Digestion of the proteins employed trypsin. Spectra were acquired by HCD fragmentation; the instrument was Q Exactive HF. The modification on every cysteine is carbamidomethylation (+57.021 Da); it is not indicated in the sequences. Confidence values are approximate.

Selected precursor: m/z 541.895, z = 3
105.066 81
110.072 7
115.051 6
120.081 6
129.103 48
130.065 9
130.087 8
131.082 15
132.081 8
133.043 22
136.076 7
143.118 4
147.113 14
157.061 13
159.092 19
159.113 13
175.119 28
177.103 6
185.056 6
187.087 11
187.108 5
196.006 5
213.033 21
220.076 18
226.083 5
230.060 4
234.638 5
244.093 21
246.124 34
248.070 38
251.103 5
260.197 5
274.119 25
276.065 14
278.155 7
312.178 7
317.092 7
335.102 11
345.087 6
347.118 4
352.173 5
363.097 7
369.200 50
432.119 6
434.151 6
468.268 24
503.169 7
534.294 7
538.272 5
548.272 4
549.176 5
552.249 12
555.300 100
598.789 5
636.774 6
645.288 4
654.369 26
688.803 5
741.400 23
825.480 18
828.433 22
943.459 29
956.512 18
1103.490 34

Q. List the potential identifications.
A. SCSWCDSSVSVGHR, probability 99%

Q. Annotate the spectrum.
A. Imm-H at 110.072, Imm-C(cam) at 133.043, Imm-W at 159.092, internal SV-CO at 159.113, y1+ at 175.119, internal SV at 187.108, a2+ at 220.076, b2-H2O+ at 230.060, y4++ at 234.638, internal SW-CO at 246.124, b2+ at 248.070, internal SW at 274.119, internal CD at 276.065, y5++ at 278.155, y2+ at 312.178, b3-H2O+ at 317.092, b3+ at 335.102, internal CDS-H2O at 345.087, internal WC at 347.118, y3-NH3+ at 352.173, internal CDS at 363.097, y3+ at 369.200, internal CSW at 434.151, y4+ at 468.268, b4-H2O+ at 503.169, y5-NH3+ at 538.272, internal SWCD at 549.176, y10++ at 552.249, y5+ at 555.300, y11-NH3++ at 636.774, y11++ at 645.288, y6+ at 654.369, y12++ at 688.803, y7+ at 741.400, y8+ at 828.433, y9+ at 943.459, y10+ at 1103.490